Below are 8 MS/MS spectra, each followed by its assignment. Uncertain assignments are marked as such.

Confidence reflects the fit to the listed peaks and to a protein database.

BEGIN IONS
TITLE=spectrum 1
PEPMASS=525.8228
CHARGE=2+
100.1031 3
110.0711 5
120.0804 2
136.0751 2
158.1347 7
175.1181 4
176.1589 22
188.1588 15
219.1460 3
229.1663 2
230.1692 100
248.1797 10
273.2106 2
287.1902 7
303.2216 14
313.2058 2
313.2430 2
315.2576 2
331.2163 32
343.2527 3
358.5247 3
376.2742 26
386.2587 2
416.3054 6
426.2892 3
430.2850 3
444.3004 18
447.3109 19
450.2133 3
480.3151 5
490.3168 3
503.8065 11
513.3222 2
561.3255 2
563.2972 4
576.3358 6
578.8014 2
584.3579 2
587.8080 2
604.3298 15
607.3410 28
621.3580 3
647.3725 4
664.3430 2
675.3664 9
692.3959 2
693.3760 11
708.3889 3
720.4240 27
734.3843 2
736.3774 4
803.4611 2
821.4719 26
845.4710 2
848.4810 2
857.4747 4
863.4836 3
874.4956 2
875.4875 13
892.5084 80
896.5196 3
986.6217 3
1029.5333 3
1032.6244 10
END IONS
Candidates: {"(tmt)-LFMAAIR": "toss-up, 60%", "anything else": "toss-up, 40%"}
Precursor neutral mass: 1049.631 Da
Annotated peaks:
m/z 120.0804: Imm-F
m/z 175.1181: y1
m/z 230.1692: whole tag
m/z 315.2576: a1
m/z 343.2527: b1
m/z 430.2850: y4
m/z 490.3168: b2
m/z 561.3255: y5
m/z 621.3580: b3
m/z 692.3959: b4
m/z 708.3889: y6

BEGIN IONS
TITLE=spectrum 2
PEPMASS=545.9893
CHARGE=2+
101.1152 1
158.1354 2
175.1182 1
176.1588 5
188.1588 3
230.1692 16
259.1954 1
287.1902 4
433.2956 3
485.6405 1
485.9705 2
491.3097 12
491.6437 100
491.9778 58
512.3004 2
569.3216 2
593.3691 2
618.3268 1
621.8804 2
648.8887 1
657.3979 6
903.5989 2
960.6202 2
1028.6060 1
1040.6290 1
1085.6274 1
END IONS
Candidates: no peptide assigned
Precursor neutral mass: 1089.964 Da

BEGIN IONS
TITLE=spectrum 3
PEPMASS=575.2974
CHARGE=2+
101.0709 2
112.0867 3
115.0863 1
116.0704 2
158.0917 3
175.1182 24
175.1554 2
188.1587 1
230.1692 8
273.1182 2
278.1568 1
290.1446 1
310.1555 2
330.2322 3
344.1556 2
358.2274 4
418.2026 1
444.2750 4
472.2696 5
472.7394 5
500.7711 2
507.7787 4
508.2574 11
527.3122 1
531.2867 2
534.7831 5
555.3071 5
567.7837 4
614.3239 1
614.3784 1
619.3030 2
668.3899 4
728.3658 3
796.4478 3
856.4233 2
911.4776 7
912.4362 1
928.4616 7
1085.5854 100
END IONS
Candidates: unassigned
Precursor neutral mass: 1148.580 Da

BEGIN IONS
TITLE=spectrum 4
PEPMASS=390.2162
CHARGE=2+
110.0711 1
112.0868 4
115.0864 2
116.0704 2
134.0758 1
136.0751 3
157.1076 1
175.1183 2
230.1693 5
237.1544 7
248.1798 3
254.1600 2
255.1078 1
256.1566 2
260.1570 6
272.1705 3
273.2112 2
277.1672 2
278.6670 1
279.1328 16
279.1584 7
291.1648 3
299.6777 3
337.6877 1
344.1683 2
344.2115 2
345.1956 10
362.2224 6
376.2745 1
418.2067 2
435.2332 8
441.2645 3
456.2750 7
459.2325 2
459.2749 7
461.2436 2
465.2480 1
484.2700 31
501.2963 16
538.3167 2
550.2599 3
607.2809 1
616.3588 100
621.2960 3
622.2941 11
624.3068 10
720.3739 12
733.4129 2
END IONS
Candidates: no peptide assigned
Precursor neutral mass: 778.418 Da

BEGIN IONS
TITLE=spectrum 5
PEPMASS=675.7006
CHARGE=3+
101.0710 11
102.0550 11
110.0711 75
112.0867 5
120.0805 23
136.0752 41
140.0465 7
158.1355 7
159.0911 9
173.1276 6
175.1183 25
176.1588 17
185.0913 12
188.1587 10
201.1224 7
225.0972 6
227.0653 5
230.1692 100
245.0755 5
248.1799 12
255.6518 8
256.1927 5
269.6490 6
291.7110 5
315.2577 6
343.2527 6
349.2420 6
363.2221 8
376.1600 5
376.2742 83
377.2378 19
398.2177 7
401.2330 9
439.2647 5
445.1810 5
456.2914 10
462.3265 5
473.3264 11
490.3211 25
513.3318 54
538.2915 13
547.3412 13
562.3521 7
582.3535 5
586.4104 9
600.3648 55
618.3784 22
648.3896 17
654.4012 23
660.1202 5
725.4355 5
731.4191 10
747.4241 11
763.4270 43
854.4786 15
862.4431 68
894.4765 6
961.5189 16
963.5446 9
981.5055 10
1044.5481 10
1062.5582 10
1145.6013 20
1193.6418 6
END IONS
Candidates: {"(tmt)-FLQEDVTTVYSHK(tmt)": "very likely, 90%"}
Mass error: -9.1 ppm; Precursor neutral mass: 2024.080 Da; Order taken from the database: T8-V9
Annotated peaks:
m/z 101.0710: Imm-Q
m/z 102.0550: Imm-E
m/z 110.0711: Imm-H
m/z 120.0805: Imm-F
m/z 136.0752: Imm-Y
m/z 173.1276: internal-VT-CO
m/z 201.1224: internal-VT
m/z 225.0972: internal-SH
m/z 227.0653: internal-ED-H2O
m/z 230.1692: whole tag
m/z 245.0755: internal-ED
m/z 349.2420: a1
m/z 376.2742: y1
m/z 377.2378: b1
m/z 462.3265: a2
m/z 490.3211: b2
m/z 513.3318: y2
m/z 582.3535: y3-H2O
m/z 600.3648: y3
m/z 618.3784: b3
m/z 747.4241: b4
m/z 763.4270: y4
m/z 862.4431: b5
m/z 961.5189: b6
m/z 963.5446: y6
m/z 1044.5481: b7-H2O
m/z 1062.5582: b7
m/z 1145.6013: b8-H2O

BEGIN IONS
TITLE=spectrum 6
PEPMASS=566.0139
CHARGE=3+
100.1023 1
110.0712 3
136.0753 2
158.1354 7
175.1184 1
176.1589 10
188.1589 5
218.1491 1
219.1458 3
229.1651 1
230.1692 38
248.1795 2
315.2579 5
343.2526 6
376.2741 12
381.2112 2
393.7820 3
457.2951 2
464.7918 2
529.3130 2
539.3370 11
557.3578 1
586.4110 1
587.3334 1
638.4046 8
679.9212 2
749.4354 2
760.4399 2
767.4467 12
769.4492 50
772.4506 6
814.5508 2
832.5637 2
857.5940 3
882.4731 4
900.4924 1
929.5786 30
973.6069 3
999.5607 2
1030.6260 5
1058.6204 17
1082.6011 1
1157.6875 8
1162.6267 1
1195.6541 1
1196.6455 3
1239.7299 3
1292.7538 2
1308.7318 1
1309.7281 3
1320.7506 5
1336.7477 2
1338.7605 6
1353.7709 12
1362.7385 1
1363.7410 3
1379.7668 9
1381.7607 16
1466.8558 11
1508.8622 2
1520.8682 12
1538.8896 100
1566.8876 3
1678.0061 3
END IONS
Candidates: {"(tmt)-LNDK(tmt)EYVK(tmt)": "toss-up, 45%", "(tmt)-LNK(tmt)DEYVK(tmt)": "long shot, 15%", "(tmt)-LNDK(tmt)EVYK(tmt)": "long shot, 5%", "anything else": "long shot, 35%"}
These differ by one swap of neighbours.
Precursor neutral mass: 1695.020 Da
Annotated peaks (first sequence):
m/z 136.0753: Imm-Y
m/z 230.1692: whole tag
m/z 315.2579: a1
m/z 343.2526: b1
m/z 376.2741: y1
m/z 457.2951: b2
m/z 587.3334: internal-NDK(tmt)
m/z 638.4046: y3
m/z 749.4354: y4-H2O
m/z 767.4467: y4
m/z 929.5786: b4
m/z 1030.6260: a5
m/z 1058.6204: b5
m/z 1239.7299: y6
m/z 1292.7538: a7
m/z 1320.7506: b7
m/z 1336.7477: y7-NH3
m/z 1353.7709: y7

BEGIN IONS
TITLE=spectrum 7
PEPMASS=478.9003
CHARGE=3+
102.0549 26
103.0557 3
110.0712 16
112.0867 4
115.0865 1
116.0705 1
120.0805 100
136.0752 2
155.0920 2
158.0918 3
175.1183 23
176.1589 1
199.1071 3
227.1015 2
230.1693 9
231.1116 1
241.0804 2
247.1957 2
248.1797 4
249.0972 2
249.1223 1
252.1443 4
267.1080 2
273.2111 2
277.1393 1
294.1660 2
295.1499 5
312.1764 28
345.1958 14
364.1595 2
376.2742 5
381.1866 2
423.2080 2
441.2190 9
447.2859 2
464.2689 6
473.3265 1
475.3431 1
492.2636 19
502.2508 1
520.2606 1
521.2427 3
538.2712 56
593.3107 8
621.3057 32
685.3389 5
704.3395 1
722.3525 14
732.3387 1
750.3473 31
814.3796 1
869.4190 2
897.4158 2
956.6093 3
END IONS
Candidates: {"(tmt)-DFEEFPEHR": "near certain, 99%"}
Mass error: +0.9 ppm; Precursor neutral mass: 1433.679 Da; Order taken from the database: none
Annotated peaks:
m/z 102.0549: Imm-E
m/z 110.0712: Imm-H
m/z 112.0867: Imm-R-NH3
m/z 120.0805: Imm-F
m/z 158.0918: y1-NH3
m/z 175.1183: y1
m/z 199.1071: internal-PE-CO
m/z 227.1015: internal-PE
m/z 230.1693: whole tag
m/z 249.0972: internal-EH-H2O
m/z 267.1080: internal-EH
m/z 294.1660: y2-H2O
m/z 295.1499: y2-NH3
m/z 312.1764: y2
m/z 345.1958: b1
m/z 364.1595: internal-PEH
m/z 423.2080: y3-H2O
m/z 441.2190: y3
m/z 464.2689: a2
m/z 492.2636: b2
m/z 520.2606: y4-H2O
m/z 521.2427: y4-NH3
m/z 538.2712: y4
m/z 593.3107: a3
m/z 621.3057: b3
m/z 685.3389: y5
m/z 722.3525: a4
m/z 732.3387: b4-H2O
m/z 750.3473: b4
m/z 814.3796: y6
m/z 869.4190: a5
m/z 897.4158: b5

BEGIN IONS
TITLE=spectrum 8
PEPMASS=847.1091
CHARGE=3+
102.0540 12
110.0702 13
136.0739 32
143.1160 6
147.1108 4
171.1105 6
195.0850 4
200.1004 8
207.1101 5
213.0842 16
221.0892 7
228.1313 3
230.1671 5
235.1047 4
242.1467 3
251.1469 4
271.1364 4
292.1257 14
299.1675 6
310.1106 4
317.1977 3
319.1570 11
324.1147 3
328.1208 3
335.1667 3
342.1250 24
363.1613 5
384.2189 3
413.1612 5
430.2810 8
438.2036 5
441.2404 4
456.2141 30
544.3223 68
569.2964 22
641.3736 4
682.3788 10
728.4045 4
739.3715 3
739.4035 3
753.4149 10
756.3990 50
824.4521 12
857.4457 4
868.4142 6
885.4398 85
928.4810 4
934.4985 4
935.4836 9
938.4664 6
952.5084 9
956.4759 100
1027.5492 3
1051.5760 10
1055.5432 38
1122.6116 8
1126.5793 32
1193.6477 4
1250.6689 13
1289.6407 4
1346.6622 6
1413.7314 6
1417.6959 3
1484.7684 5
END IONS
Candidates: not identified
Precursor neutral mass: 2538.305 Da

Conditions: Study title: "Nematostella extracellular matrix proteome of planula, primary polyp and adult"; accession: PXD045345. Sampled organism(s): Nematostella vectensis. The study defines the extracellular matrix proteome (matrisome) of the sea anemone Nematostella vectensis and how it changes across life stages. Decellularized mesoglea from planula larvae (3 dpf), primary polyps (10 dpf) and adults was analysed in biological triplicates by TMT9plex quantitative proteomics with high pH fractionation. Proteins were digested with trypsin. The data come from Q Exactive.